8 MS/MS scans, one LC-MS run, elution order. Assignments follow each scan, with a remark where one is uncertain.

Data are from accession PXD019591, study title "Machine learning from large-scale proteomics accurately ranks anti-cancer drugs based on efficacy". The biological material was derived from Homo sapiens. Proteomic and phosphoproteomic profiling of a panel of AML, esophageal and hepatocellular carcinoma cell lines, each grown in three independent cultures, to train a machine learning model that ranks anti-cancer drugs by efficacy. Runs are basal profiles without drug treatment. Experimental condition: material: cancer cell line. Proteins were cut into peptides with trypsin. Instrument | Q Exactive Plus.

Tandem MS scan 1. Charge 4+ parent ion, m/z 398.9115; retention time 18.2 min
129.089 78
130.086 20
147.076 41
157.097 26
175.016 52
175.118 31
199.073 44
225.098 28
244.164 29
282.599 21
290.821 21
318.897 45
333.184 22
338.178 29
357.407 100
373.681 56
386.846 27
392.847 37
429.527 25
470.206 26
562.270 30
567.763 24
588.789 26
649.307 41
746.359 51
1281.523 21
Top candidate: SSGSHSHS(ph)PSSHYR
P(correct): 35%
Not ruled out: SS(ph)GSHSHSPSSHYR (15%); SSGS(ph)HSHSPSSHYR (15%); S(ph)SGSHSHSPSSHYR (15%)
Localization is not certain.
Peak labels for the first candidate: 175.118 (y(1) +R) | 338.178 (y(2) +Y) | 562.270 (y(4) +SH) | 649.307 (y(5) +S) | 746.359 (y(6) +P) | 373.681 (y(6)²⁺) | 147.076 (a(2))

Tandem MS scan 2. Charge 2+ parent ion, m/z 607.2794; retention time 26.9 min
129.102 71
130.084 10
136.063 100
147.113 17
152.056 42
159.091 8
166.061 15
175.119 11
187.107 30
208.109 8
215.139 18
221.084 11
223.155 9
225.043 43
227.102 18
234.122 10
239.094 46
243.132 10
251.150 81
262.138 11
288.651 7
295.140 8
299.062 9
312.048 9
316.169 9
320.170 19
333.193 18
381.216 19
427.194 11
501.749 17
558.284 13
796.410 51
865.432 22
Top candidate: LHS(ph)PQTHWK
P(correct): 99%
Not ruled out: none found
Chemical formula: C52H77N16O16P | Error: +0.1 ppm | Bonds covered: 4 of 8 | From protein: tRNA endonuclease ANKZF1 (ANKZF1, Q9H8Y5) | Protein positions: 359-367 | Organism: Homo sapiens
Peak labels: 147.113 (y(1) +K) | 333.193 (y(2) +W) | 796.410 (y(6)) | 251.150 (b(2) +LH) | 129.102 (y(1)-H2O) | 316.169 (y(2)-NH3) | 865.432 (y(7)-H3PO4) | 501.749 (y(8)-H3PO4²⁺) | 320.170 (b(3)-H3PO4) | 223.155 (a(2)) | 558.284 (p-H3PO4²⁺) | 159.091 (Imm-W)

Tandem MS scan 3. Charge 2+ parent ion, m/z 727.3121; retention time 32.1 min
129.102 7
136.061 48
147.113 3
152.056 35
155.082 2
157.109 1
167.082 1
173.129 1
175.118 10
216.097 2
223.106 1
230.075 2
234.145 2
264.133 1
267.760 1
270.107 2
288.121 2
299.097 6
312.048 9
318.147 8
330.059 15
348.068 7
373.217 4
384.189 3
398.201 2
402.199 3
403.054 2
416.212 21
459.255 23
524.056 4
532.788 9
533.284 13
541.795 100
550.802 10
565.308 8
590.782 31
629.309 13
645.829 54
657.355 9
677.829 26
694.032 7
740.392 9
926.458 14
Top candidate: GGDSIGET(ph)PTPGASK
P(correct): 90%
Not ruled out: none found
Chemical formula: C56H93N16O27P | Error: -2.6 ppm | Bonds covered: 5 of 14 | From protein: Splicing factor 3B subunit 1 (SF3B1, O75533) | Protein positions: 319-333 | Organism: Homo sapiens
Peak labels: 147.113 (y(1) +K) | 234.145 (y(2) +S) | 459.255 (y(5) +PGA) | 657.355 (y(7) +PT) | 230.075 (b(3) +GGD) | 129.102 (y(1)-H2O) | 740.392 (y(8)-H3PO4) | 926.458 (y(10)-H3PO4) | 299.097 (b(4)-H2O)

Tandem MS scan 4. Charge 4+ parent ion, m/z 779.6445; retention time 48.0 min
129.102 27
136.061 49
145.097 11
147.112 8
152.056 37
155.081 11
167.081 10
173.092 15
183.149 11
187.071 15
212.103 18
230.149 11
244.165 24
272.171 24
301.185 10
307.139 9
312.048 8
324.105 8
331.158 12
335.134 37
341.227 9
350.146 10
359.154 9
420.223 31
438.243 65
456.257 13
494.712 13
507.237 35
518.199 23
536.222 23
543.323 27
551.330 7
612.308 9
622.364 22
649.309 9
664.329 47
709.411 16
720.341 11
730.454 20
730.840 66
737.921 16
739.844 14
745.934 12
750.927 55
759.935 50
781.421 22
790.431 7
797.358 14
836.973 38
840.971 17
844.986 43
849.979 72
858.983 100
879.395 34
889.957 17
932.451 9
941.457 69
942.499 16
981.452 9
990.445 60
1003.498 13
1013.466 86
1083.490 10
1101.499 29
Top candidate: ALRPPHGPPRPGALTPTPSLS(ph)SQALPS(ph)PR
P(correct): 30%
Not ruled out: ALRPPHGPPRPGALTPTPS(ph)LSSQALPS(ph)PR (15%); ALRPPHGPPRPGALTPT(ph)PSLSSQALPS(ph)PR (15%); ALRPPHGPPRPGALTPTPSLSS(ph)QALPS(ph)PR (15%)
Localization is not certain.
Peak labels for the first candidate: 272.171 (y(2) +PR) | 536.222 (y(4) +PS(ph)) | 649.309 (y(5) +L) | 720.341 (y(6) +A) | 341.227 (b(3) +ALR) | 709.411 (b(14)²⁺) | 759.935 (b(15)²⁺ +T) | 858.983 (b(17)²⁺ +PT) | 438.243 (y(4)-H3PO4) | 551.330 (y(5)-H3PO4) | 622.364 (y(6)-H3PO4) | 750.927 (b(15)-H2O²⁺) | 849.979 (b(17)-H2O²⁺)

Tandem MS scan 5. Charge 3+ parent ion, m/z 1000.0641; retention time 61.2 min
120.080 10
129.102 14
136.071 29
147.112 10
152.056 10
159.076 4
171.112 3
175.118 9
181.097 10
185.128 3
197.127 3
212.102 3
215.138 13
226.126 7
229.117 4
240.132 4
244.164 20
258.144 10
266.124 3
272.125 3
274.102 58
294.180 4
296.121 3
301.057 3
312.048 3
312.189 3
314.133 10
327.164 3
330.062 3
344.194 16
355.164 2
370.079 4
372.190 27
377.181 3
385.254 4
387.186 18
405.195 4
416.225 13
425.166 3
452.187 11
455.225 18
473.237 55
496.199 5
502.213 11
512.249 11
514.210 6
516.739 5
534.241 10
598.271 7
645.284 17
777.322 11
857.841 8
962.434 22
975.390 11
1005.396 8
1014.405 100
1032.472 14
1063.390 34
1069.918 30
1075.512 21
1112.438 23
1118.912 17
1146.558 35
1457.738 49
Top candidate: unknown
Seems to contain ions of: ADHQPLTEASYVNLPTIALC(cam)NTDSPLR/3 at m/z 999.50, with 175.118 (y(1)) | 385.254 (y(3)) | 452.187 (b(4)) | 962.434 (y(8)) | 1146.558 (y(10)) | 1457.738 (y(13))

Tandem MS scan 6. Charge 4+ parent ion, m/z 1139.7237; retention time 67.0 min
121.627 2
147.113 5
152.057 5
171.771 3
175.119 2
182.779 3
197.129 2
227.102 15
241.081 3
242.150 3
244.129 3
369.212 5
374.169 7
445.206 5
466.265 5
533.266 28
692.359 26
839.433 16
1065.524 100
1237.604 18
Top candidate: DDPPTHS(ph)QPDSDDEAEEIQWSDDENTATLTAPEFPEFATK
P(correct): 20%
Not ruled out: DDPPTHSQPDS(ph)DDEAEEIQWSDDENTATLTAPEFPEFATK (10%); DDPPTHSQPDSDDEAEEIQWS(ph)DDENTATLTAPEFPEFATK (10%); DDPPT(ph)HSQPDSDDEAEEIQWSDDENTATLTAPEFPEFATK (10%)
Localization is not certain.
Peak labels for the first candidate: 147.113 (y(1) +K) | 466.265 (y(4) +FAT) | 692.359 (y(6) +PE) | 839.433 (y(7) +F) | 1065.524 (y(9) +PE) | 533.266 (y(9)²⁺) | 1237.604 (y(11) +TA) | 227.102 (int PE) | 242.150 (int IQ) | 374.169 (int PEF) | 445.206 (int APEF)

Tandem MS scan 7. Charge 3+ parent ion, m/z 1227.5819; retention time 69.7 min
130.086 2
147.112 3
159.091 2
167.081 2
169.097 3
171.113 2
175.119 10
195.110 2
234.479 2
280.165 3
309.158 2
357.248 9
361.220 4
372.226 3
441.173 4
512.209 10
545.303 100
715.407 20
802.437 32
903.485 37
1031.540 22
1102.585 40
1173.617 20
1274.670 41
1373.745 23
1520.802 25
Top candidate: unidentified

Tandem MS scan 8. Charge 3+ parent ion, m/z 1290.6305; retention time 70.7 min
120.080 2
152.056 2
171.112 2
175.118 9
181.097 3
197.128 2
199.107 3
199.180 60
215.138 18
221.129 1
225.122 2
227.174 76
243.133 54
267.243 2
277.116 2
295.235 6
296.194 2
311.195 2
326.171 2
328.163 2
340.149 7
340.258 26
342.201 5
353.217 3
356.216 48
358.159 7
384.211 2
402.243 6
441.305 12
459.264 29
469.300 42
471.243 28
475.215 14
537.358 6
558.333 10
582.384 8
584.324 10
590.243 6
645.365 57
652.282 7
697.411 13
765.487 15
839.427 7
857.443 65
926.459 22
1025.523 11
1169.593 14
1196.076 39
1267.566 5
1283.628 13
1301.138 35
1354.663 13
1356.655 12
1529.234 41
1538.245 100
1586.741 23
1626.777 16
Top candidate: LILELDPTFEPIPTHMNALGSQANGSVS(ph)PDSVGGGLR
P(correct): 99%
Not ruled out: none found
Chemical formula: C165H266N45O58PS | Error: -0.3 ppm | Bonds covered: 12 of 36 | From protein: Tensin-3 (TNS3, Q68CZ2) | Protein positions: 705-741 | Organism: Homo sapiens
Peak labels: 175.118 (y(1) +R) | 402.243 (y(4) +GGL) | 459.264 (y(5) +G) | 558.333 (y(6) +V) | 645.365 (y(7) +S) | 857.443 (y(9) +PD) | 1267.566 (y(13)) | 227.174 (b(2) +LI) | 340.258 (b(3) +L) | 469.300 (b(4) +E) | 582.384 (b(5) +L) | 697.411 (b(6) +D) | 839.427 (y(9)-H2O) | 926.459 (y(10)-H3PO4) | 1025.523 (y(11)-H3PO4) | 1169.593 (y(13)-H3PO4) | 1283.628 (y(14)-H3PO4) | 1354.663 (y(15)-H3PO4) | 1626.777 (y(18)-H3PO4) | 1196.076 (y(25)-H3PO4²⁺) | 1301.138 (y(27)-H3PO4²⁺) | 1538.245 (y(31)-H3PO4²⁺) | 199.180 (a(2)) | 441.305 (a(4)) | 171.112 (int LG) | 181.097 (int PT-H2O) | 199.107 (int PT) | 215.138 (int LE-CO) | 225.122 (int LE-H2O) | 243.133 (int LE) | 277.116 (int FE) | 326.171 (int LDP) | 340.149 (int ELD-H2O) | 356.216 (int ILE) | 358.159 (int ELD) | 471.243 (int LELD) | 475.215 (int PTFE) | 652.282 (int PTHMNA) | 120.080 (Imm-F)